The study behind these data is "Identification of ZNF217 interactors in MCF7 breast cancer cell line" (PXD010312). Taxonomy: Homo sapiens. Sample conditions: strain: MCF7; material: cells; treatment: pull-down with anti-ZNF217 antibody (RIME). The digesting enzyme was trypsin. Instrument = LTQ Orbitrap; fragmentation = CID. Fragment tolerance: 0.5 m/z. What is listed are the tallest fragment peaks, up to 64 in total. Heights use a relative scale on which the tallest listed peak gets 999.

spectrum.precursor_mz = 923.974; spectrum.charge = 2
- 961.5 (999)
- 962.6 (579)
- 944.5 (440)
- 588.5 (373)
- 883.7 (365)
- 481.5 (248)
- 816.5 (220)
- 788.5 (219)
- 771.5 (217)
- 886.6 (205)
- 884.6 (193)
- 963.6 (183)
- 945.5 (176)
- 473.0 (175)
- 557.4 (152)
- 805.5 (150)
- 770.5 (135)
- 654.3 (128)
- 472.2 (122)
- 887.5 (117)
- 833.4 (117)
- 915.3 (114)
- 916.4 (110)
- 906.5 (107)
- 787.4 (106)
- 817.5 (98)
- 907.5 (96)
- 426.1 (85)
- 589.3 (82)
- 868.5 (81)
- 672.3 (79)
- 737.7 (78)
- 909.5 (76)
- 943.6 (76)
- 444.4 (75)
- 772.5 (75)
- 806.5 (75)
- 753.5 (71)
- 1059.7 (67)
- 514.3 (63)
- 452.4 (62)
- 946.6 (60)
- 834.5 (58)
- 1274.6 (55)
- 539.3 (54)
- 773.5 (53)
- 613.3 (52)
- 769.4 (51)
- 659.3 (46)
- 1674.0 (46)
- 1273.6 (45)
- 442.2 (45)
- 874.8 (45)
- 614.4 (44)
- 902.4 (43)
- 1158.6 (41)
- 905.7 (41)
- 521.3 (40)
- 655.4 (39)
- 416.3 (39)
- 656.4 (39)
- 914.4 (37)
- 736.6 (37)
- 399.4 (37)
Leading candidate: SSVVALDVDQPGANYRR (confidence 99%)
Molecular formula: C78H127N25O27; Intensity explained: 62%; Bond coverage: 8 of 16; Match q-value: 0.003; Source protein: Zinc finger protein 217 (ZNF217, O75362); Taxon: Homo sapiens; Measured neutral mass: 1845.933 Da; Order not shown by the fragments: S1-V3, V4-A5, G12-R17
What each peak is: 961.5: y8; 962.6: y8 isotope; 944.5: y8-NH3; 588.5: y10++; 481.5: y8++; 816.5: y7-NH3; 771.5: b8; 886.6: b9; 945.5: y8-NH3 isotope; 557.4: b6; 654.3: b7-H2O; 887.5: b9 isotope; 833.4: y7; 915.3: precursor-H2O++; 787.4: y14++; 817.5: y7-NH3 isotope; 426.1: b5-H2O; 868.5: b9-H2O; 672.3: b7; 943.6: y8-H2O; 444.4: b5; 772.5: b8 isotope; 753.5: b8-H2O; 834.5: y7 isotope; 539.3: b6-H2O; 1273.6: y11-NH3; 1158.6: y10-NH3; 655.4: b7-H2O isotope; 416.3: a5; 736.6: y6